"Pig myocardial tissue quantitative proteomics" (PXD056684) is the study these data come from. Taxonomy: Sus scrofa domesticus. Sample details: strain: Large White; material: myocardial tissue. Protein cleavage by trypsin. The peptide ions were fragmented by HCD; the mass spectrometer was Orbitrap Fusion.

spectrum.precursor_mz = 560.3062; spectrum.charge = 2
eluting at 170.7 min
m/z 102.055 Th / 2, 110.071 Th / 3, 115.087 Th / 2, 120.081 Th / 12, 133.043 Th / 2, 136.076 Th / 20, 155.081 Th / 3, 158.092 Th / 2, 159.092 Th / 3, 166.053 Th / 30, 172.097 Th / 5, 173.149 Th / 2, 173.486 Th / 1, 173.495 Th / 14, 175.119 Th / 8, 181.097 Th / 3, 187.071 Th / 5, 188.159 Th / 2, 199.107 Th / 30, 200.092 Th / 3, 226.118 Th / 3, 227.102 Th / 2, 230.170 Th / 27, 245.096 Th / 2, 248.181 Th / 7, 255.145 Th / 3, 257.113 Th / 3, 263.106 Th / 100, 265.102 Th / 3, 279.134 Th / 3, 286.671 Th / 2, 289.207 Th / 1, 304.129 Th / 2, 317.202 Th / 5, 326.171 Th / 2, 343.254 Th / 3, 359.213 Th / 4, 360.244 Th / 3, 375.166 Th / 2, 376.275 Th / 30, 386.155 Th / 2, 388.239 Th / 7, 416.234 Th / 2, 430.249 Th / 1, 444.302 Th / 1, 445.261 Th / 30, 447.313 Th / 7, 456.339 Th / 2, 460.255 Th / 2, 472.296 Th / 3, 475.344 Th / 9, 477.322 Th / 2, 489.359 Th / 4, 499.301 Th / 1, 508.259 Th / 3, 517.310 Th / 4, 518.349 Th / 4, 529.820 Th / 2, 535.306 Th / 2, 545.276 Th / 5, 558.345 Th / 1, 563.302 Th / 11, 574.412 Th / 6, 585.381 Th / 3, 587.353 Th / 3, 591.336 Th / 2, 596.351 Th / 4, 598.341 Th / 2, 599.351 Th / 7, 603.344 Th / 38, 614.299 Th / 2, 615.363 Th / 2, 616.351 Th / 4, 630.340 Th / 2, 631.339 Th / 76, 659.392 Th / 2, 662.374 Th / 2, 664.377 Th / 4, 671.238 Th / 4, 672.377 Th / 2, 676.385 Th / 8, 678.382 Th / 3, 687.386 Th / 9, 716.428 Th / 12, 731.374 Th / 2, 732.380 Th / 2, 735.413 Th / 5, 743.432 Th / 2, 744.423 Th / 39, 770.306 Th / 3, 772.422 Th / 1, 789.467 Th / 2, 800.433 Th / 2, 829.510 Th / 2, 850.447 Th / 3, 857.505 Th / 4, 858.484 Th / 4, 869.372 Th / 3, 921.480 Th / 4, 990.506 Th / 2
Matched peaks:
166.053  y1
263.106  y2
732.380  y6
317.202  b1
388.239  b2
445.261  b3
631.339  b4
744.423  b5
857.505  b6
102.055  y1-CH4SO
199.107  y2-CH4SO
245.096  y2-H2O
289.207  a1
360.244  a2
603.344  a4
716.428  a5
829.510  a6
159.092  imm. W
230.170  cleaved tag
First choice: [+229.1629]-SAGWIIPM[+15.9949] 0.98
Mods: a TMT 6/10/11-plex tag on the N-terminus and oxidation on M8
Molecular formula: C49[13C]4H83N10[15N]O13S
Theoretical neutral mass: 1118.5997 Da
Mass error: -1.7 ppm
Bonds covered: 7 of 7
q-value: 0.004
Specificity: one end was not made by the enzyme
Residues whose order the peaks leave open: none